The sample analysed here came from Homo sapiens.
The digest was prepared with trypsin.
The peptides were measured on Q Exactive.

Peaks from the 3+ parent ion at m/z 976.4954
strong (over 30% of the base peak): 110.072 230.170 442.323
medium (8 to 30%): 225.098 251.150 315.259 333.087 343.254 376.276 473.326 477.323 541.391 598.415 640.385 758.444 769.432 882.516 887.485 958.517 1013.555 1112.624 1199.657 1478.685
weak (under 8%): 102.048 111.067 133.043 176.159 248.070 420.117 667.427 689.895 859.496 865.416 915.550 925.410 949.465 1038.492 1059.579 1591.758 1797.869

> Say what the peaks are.
y1 +K[+229.1629]: 376.276
y2 +T: 477.323
y3 +Y: 640.385
y4 +E: 769.432
y5 +L: 882.516
y6 +M: 1013.555
y7 +V: 1112.624
y8 +S: 1199.657
b1 +[+229.1629]-I: 343.254
b2 +V: 442.323
b3 +V: 541.391
b4 +G: 598.415
b5 +C[+57.0215]: 758.444
b6 +E: 887.485
b7 +A: 958.517
b8 +T: 1059.579
b12: 1478.685
b13 +L: 1591.758
a1: 315.259
a6: 859.496
internal HS: 225.098
internal SC[+57.0215]: 248.070
internal LH: 251.150
internal C[+57.0215]GD: 333.087
internal SC[+57.0215]GD: 420.117
imm(H): 110.072
imm(C(cam)): 133.043
whole tag: 230.170

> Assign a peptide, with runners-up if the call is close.
[+229.1629]-IVVGC[+57.0215]EATSC[+57.0215]GDLHSVMLEYTK[+229.1629] - almost certain, 99%

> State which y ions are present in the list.
y1, y2, y3, y4, y5, y6, y7 and y8.